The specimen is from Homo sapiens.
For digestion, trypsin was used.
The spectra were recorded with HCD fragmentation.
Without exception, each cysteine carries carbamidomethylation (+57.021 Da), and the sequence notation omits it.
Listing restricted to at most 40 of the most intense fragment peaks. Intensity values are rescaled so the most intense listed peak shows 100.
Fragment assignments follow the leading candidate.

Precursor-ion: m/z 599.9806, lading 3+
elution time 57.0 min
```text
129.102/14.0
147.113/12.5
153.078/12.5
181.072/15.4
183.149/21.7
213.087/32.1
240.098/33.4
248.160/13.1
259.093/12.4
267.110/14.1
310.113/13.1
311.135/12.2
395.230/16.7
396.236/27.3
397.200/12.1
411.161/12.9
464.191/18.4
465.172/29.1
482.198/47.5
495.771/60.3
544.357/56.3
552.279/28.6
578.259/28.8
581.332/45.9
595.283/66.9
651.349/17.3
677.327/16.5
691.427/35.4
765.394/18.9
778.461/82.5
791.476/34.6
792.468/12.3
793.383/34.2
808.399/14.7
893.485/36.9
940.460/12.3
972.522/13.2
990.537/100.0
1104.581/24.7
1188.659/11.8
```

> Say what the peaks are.
y1 +K 147.113; y5 544.357; y6 +F 691.427; y7 +S 778.461; y8 +D 893.485; y9 +P 990.537; y9++ 495.771; y10 +N 1104.581; b1 +[Carbamyl]-H 181.072; b2 +E 310.113; b3 +T 411.161; b4 +A 482.198; b5 +L 595.283; b7 +VN 808.399; y1-H2O 129.102; y9-H2O 972.522; b4-H2O 464.191; a1 153.078; int PD 213.087

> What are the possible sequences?
[Carbamyl]-HETALVNPDSFGIRAK, 99%

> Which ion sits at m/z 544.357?
m/z 544.357 is y5: the last 5 residues (GIRAK), charge 1+.

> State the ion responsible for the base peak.
m/z 990.537 is identified as y9, representing the last 9 residues (PDSFGIRAK), charge 1+.